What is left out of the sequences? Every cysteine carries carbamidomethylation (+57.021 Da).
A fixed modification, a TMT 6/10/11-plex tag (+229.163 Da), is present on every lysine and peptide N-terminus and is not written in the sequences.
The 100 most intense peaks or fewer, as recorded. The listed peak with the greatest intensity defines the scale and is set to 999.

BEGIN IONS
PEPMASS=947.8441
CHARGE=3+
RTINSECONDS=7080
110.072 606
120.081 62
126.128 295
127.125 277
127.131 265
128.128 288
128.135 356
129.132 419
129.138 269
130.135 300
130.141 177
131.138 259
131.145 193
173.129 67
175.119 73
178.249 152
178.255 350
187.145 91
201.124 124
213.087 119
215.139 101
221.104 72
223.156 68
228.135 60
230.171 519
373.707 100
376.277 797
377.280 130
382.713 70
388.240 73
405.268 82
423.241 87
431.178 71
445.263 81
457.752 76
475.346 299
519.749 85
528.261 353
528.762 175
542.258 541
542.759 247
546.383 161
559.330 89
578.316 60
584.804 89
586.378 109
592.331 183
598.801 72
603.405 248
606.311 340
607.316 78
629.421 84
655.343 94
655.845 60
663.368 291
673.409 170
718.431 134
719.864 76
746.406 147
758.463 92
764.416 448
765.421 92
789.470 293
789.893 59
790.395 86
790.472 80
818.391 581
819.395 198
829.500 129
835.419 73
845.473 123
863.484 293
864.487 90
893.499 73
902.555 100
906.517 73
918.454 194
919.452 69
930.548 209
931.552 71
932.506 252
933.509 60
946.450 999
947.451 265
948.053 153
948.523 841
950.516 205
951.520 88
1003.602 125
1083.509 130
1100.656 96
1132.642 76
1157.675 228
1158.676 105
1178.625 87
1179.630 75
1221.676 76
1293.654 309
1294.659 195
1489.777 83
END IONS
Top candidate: ASW[Dioxidation]PDQHILEGTLETIADQVK - 90%
Modifications: dioxidation on W3 | Calculated mass: 2840.4962 Da | Error: +5.0 ppm | Matched intensity: 49% | Protein match: Precorrin-4 C11-methyltransferase (Dhaf_1298, B8G236) | Neutral mass: 2840.510 Da | Order not fixed by the main ion series: A1-S2, P4-D5, Q6-H7, G11-L13
Annotated peaks: 110.07 immonium H, 126.13 reporter ion, 127.13 reporter ion, 127.13 reporter ion, 128.13 reporter ion, 128.14 reporter ion, 129.13 reporter ion, 129.14 reporter ion, 130.14 reporter ion, 130.14 reporter ion, 131.14 reporter ion, 131.15 reporter ion, 230.17 tag ion, 376.28 y1, 377.28 y1 iso1, 388.24 b2, 475.35 y2, 542.26 b7^2, 542.76 b7^2 iso1, 578.32 a3, 586.38 y3-NH3, 598.80 b8^2, 603.41 y3, 606.31 b3, 607.32 b3 iso1, 655.34 b9^2, 655.85 b9^2 iso1, 718.43 y4, 719.86 b10^2, 789.47 y5, 789.89 b12-H2O^2, 790.40 a5, 790.47 y5 iso1, 818.39 b5, 819.40 b5 iso1, 902.56 y6, 1003.60 y7, 1083.51 b7, 1132.64 y8

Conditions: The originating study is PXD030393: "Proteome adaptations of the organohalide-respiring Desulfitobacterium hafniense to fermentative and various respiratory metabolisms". The material is from Desulfitobacterium hafniense DCB-2. Cleavage enzyme: trypsin. These are HCD spectra acquired on Orbitrap Fusion Lumos.